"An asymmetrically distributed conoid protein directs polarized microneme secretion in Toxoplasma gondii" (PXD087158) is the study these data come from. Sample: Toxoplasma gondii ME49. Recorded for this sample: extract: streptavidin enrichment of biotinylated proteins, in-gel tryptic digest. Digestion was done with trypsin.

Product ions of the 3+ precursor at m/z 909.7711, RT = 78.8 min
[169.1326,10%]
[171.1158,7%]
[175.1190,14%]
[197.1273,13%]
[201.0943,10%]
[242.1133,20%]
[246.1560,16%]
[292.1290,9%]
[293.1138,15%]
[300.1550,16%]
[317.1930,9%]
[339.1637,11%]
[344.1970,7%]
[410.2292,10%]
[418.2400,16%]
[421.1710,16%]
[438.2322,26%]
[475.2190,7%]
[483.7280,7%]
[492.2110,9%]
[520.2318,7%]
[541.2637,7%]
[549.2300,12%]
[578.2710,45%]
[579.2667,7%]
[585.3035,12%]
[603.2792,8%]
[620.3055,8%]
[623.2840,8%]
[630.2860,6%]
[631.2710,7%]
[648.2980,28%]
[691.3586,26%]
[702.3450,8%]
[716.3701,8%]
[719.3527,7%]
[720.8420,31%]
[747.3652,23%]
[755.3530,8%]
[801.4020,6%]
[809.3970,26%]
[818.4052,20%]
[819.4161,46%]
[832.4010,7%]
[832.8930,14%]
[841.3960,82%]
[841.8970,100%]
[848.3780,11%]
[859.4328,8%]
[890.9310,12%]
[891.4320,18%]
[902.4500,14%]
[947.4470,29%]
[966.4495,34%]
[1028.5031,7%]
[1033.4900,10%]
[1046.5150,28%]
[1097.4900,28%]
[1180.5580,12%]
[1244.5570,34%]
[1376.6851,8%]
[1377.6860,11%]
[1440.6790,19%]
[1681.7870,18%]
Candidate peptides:
1. GAYEQVVAEVPGSPVFMM[Oxidation]QLC[Carbamidomethyl]TAAR (prob. 0.99)
PTMs: oxidation on M18 and carbamidomethylation on C21
Chemical formula: C118H187N31O37S3
Monoisotopic mass: 2726.2866 Da
Precursor mass error: +1.8 ppm
Explained intensity: 89%
Bonds covered: 19 of 24
Source protein: Acetyl-CoA carboxylase ACC1 (ACC1, S8FE00)
Location: 548-572
Protein's organism: Toxoplasma gondii
Measured neutral mass: 2726.291 Da
Fragment ions:
* 169.1326 = int. VP-CO
* 175.1190 = y1
* 197.1273 = int. VP
* 242.1133 = int. PGS
* 246.1560 = y2
* 292.1290 = b3
* 293.1138 = int. YE
* 300.1550 = int. VAE
* 317.1930 = y3
* 339.1637 = int. PGSP
* 344.1970 = int. PVF
* 418.2400 = y4
* 421.1710 = b4
* 438.2322 = int. PGSPV
* 475.2190 = y8-NH3 2+
* 483.7280 = y8 2+
* 492.2110 = int. AYEQ
* 549.2300 = b5
* 578.2710 = y5
* 585.3035 = int. PGSPVF
* 620.3055 = a6
* 630.2860 = b6-H2O
* 631.2710 = b6-NH3
* 648.2980 = b6
* 691.3586 = y6
* 720.8420 = y12 2+
* 747.3652 = b7
* 755.3530 = y13-H2O 2+
* 801.4020 = y7-H2O
* 809.3970 = y15-CH4SO 2+
* 818.4052 = b8
* 819.4161 = y7
* 841.3960 = y15 2+
* 841.8970 = y15 2+ M+1
* 890.9310 = y16 2+
* 891.4320 = y16 2+ M+1
* 902.4500 = y8-CH4SO
* 947.4470 = b9
* 966.4495 = y8
* 1028.5031 = b10-H2O
* 1033.4900 = y9-CH4SO
* 1046.5150 = b10
* 1097.4900 = y9
* 1180.5580 = y10-CH4SO
* 1244.5570 = y10
* 1376.6851 = y12-CH4SO
* 1377.6860 = y12-CH4SO M+1
* 1440.6790 = y12
* 1681.7870 = y15